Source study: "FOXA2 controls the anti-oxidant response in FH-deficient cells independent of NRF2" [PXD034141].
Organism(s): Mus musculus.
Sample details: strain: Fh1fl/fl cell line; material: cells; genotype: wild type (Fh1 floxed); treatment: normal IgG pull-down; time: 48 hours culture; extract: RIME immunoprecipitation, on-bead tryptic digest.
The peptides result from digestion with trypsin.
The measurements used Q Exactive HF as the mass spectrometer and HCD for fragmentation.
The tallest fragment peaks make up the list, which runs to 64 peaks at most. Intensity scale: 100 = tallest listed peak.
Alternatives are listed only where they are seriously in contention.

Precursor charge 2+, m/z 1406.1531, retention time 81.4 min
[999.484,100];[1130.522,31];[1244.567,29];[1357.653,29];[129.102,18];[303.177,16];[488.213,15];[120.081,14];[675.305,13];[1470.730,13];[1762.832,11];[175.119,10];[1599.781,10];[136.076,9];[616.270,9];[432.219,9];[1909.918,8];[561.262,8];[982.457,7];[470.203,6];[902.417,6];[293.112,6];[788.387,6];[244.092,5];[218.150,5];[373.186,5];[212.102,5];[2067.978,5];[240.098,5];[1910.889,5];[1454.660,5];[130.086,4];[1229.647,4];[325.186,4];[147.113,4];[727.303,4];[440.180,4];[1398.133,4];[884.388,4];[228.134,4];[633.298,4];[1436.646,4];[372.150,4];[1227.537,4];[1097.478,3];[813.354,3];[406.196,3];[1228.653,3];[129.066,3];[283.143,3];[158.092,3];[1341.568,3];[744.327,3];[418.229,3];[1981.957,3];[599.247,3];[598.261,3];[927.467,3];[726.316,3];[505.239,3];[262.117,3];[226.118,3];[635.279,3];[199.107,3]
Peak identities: nothing assigned
Interpretation: unassigned
Precursor neutral mass: 2810.292 Da